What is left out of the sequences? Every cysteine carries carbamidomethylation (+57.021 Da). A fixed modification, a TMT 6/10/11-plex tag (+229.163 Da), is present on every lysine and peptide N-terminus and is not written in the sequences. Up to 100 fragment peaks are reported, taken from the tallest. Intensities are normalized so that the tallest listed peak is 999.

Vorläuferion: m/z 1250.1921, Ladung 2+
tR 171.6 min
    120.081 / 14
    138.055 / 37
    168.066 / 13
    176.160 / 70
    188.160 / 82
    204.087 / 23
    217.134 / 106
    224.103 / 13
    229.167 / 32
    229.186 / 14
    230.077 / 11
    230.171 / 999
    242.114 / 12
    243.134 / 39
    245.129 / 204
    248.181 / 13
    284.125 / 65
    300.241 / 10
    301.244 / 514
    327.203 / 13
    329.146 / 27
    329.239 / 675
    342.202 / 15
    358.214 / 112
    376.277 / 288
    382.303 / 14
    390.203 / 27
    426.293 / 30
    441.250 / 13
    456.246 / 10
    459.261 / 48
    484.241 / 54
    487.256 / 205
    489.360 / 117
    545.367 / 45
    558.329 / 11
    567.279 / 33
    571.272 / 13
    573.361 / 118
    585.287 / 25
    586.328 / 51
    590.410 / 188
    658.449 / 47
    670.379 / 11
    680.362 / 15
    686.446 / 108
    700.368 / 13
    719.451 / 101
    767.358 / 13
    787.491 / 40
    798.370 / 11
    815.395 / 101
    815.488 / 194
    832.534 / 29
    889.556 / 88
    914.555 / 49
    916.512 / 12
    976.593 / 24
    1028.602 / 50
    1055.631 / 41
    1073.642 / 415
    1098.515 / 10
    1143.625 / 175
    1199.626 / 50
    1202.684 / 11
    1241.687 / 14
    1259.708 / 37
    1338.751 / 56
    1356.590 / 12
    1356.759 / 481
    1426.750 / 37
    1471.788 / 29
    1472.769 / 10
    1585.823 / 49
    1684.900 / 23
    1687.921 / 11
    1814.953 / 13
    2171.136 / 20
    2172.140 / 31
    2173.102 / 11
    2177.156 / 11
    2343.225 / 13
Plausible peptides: {"VPFLEVNDPGEPSGLETLK": 0.99}
Mods: only the fixed ones
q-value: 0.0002
Organism: Homo sapiens
Stretches of unproven order: none
Annotation:
376.277 → y1 +K
489.360 → y2 +L
590.410 → y3 +T
719.451 → y4 +E
832.534 → y5 +L
889.556 → y6 +G
976.593 → y7 +S
1073.642 → y8 +P
1202.684 → y9 +E
1259.708 → y10 +G
1356.759 → y11 +P
1471.788 → y12 +D
1585.823 → y13 +N
1684.900 → y14 +V
2171.136 → y18
329.239 → b1 +V
426.293 → b2 +P
573.361 → b3 +F
686.446 → b4 +L
815.488 → b5 +E
914.555 → b6 +V
1028.602 → b7 +N
1143.625 → b8 +D
1426.750 → b11 +PGE
1055.631 → y8-H2O
1338.751 → y11-H2O
301.244 → a1
545.367 → a3
658.449 → a4
787.491 → a5
1241.687 → precursor-NH3++
217.134 → int PF-CO
224.103 → int PSG-H2O
230.077 → int ND
242.114 → int PSG
243.134 → int LE
245.129 → int PF
284.125 → int PGE
329.146 → int VND
342.202 → int LEV
358.214 → int PFL
390.203 → int FLE
456.246 → int LEVN
484.241 → int PSGLE
487.256 → int PFLE
585.287 → int PSGLET
586.328 → int PFLEV
700.368 → int PFLEVN
120.081 → F immonium
230.171 → whole tag
2172.140 → y18 13C

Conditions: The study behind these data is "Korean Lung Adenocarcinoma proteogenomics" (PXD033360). The sample originates from Homo sapiens. Sample conditions: material: lung tissue; clinical group: never-smoker lung adenocarcinoma without EGFR or ALK alteration; extract: tryptic peptides, high-pH reversed-phase fraction, global proteome; fraction: 21. Digested with trypsin. How were the spectra acquired? On Q Exactive, using HCD.